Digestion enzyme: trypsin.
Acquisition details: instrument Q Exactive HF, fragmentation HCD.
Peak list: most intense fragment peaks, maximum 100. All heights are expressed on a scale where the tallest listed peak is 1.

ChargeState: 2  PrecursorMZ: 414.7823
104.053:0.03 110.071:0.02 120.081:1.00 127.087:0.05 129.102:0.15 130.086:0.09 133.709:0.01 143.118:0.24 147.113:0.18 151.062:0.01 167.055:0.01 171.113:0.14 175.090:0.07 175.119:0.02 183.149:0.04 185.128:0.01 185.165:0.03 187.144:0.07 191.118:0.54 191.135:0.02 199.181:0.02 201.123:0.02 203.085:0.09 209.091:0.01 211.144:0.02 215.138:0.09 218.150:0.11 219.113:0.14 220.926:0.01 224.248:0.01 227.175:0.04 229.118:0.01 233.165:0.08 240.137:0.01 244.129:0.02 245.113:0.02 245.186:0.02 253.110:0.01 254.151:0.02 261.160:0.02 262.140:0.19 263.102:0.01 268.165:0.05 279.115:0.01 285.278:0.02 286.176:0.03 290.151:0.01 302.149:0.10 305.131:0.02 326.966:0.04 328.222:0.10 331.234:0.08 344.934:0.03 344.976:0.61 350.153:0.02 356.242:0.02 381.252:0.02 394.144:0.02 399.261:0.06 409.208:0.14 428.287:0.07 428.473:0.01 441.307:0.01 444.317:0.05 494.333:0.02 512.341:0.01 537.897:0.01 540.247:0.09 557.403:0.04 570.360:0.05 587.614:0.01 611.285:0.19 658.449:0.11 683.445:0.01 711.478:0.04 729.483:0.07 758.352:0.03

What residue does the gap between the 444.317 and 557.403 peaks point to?
The match is leucine or isoleucine (L/I): gap 113.086, residue mass 113.084.

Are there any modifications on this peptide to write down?
No modification to report.

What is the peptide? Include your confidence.
VATLLLAK (firm, 99%)

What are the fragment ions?
143.118 [a(2)], 147.113 [y(1)], 129.102 [y(1)-H2O], 171.113 [b(2)], 658.449 [y(6)], 218.150 [y(2)], 328.222 [int. TLL], 130.086 [y(1)-NH3], 331.234 [y(3)], 729.483 [y(7)], 399.261 [int. ATLL], 444.317 [y(4)], 268.165 [int. ATL-H2O], 557.403 [y(5)], 711.478 [y(7)-H2O], 286.176 [int. ATL], 201.123 [y(2)-NH3], 356.242 [y(7)-H2O++], 254.151 [b(3)-H2O], 441.307 [int. TLLL]
Further peaks fit a co-eluting peptide: AFAMFDK (2+), giving 219.113 [b(2)], 262.140 [y(2)], 290.151 [b(3)], 409.208 [y(3)], 540.247 [y(4)], 611.285 [y(5)], 758.352 [y(6)]